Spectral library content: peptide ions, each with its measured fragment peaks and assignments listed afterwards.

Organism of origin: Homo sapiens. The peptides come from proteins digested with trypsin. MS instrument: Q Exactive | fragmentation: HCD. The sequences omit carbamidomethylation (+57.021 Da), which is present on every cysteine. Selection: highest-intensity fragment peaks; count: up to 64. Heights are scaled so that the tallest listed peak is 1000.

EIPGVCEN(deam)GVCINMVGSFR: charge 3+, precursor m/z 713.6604
- 133.043	300 immonium C(cam)
- 155.081	127 int(PG)
- 175.119	105 y1
- 197.128	102
- 215.139	461 a2
- 218.095	38 int(NM-CO)
- 225.124	48 b2-H2O
- 226.154	94
- 228.134	74 int(IN)
- 243.134	132 b2
- 246.090	38 int(NM)
- 246.127	149 int(CI-CO)
- 254.149	128 int(PGV)
- 274.121	66 int(CI)
- 290.080	63 int(CE)
- 305.159	47 y2-NH3
- 322.186	54 y2
- 384.672	29
- 386.185	32
- 388.164	108 int(CIN)
- 409.218	90 y3
- 414.180	138 int(PGVC)
- 442.184	52
- 449.213	45 y4-NH3
- 462.130	28 int(CEN(deam)G)
- 466.240	1000 y4
- 487.690	31
- 496.277	61 b5
- 519.206	30 int(CINM)
- 543.225	153 int(PGVCE)
- 561.195	52
- 565.309	753 y5
- 640.239	51
- 658.250	161 int(PGVCEN(deam))
- 666.773	119
- 696.349	374 y6
- 697.254	28
- 715.271	192
- 785.348	33 b7
- 786.346	85
- 793.365	129 y7-NH3
- 796.329	69
- 810.392	854 y7
- 813.363	31
- 814.340	373
- 821.355	73
- 883.362	149
- 906.447	75 y8-NH3
- 923.477	269 y8
- 940.409	34 y17-NH3 2+
- 946.378	28
- 948.917	67 y17 2+
- 949.428	94 y17 2+ isotope
- 956.367	36
- 957.395	104 b9
- 974.369	197
- 1056.467	88 b10
- 1066.479	73 y9-NH3
- 1083.505	245 y9
- 1087.459	63
- 1201.498	75
- 1216.496	75 b11
- 1239.596	70 y11
- 1354.628	64 y12
Assignment confidence: 99%